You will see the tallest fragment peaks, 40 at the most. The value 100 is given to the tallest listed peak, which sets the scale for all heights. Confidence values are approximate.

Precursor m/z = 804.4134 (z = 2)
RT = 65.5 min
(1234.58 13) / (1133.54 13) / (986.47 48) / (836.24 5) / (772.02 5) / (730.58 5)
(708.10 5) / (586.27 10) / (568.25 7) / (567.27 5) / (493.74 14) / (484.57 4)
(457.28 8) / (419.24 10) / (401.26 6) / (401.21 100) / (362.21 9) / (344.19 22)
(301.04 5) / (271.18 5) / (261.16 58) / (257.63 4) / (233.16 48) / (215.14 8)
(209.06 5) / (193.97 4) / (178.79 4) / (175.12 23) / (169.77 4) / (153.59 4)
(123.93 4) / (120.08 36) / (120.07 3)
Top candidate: LFLTFPMNKDPER
Confidence in the match: very high
Modifications: none; Precursor mass error: -3.4 ppm; Intensity explained: 82%; Taxon: Nitrospira moscoviensis
Peak assignments:
mz,ion
120.08,F immonium
175.12,y1
215.14,LT internal
233.16,a2
261.16,b2
344.19,FLT-H2O internal
362.21,FLT internal
401.21,y3
457.28,b4-H2O
493.74,y8(2+)
567.27,y9(2+)
586.27,PMNKD internal
986.47,y8
1133.54,y9
1234.58,y10

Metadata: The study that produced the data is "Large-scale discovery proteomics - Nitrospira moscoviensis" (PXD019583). Origin (species): Nitrospira moscoviensis. Recorded for this sample: run type: fraction series; strain: M-1; genome: NZ_CP011801.1; material: cells; medium: NOB mineral salts medium with nitrite; setting: membrane bioreactor, steady state; extract: soluble protein fraction, high pH reversed-phase fractionated; fraction: high pH fraction 7. Protein cleavage by trypsin. The experiment used Q Exactive as its mass spectrometer.